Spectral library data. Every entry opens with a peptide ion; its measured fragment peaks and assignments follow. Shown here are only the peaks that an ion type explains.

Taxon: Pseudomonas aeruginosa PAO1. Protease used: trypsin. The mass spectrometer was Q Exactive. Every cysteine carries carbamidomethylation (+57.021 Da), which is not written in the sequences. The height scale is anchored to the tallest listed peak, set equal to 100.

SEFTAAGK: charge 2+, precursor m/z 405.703
189.087 | 100 [a2] / 204.134 | 24 [y2] / 217.083 | 60 [b2] / 275.172 | 27 [y3] / 447.256 | 22 [y5] /
594.324 | 81 [y6]
Conf.: 0.99